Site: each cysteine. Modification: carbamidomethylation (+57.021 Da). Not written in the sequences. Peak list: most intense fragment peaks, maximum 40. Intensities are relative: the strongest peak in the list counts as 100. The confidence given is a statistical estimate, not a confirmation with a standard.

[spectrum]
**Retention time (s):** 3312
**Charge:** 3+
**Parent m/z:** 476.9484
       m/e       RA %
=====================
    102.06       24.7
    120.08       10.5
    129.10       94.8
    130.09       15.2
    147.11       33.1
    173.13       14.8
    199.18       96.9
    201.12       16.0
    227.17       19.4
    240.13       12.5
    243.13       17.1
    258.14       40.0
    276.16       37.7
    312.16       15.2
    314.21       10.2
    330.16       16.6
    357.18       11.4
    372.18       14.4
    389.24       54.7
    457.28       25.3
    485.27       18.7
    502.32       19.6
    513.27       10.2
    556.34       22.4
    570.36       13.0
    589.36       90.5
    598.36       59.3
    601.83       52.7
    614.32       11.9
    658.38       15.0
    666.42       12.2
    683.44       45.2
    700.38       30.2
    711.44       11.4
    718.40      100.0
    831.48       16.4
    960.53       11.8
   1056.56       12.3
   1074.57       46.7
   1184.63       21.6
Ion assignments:
147.11  y1
276.16  y2
389.24  y3
502.32  y4
589.36  y5
718.40  y6
831.48  y7
960.53  y8
1074.57  y9
601.83  y10(2+)
658.38  y11(2+)
227.17  b2
598.36  b5
711.44  b6
129.10  y1-H2O
130.09  y1-NH3
258.14  y2-H2O
700.38  y6-H2O
1056.56  y9-H2O
199.18  a2
570.36  a5
683.44  a6
173.13  int SL-CO
201.12  int SL
243.13  int EL
312.16  int LES-H2O
314.21  int SLL
330.16  int LES
357.18  int NEL
372.18  int KNE
485.27  int IKNE
102.06  Imm-E
Possible sequences: {"LIKNELESLLEK": 0.99}
Modifications: none
Formula: C64H113N15O21
Theoretical neutral mass: 1427.8235 Da
Bond coverage: 11 of 11
Taxon: Sordaria macrospora
Observed mass: 1427.823 Da

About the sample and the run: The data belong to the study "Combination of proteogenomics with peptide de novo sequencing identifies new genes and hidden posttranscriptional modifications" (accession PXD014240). The sample was taken from Sordaria macrospora. The sample: strain: R19027 (wild type); genotype: wild type; genome: PRJNA391581; material: mycelium; time: 7 days; medium: BMM liquid medium; method: trypsin digestion, pH 8. The protease here was trypsin.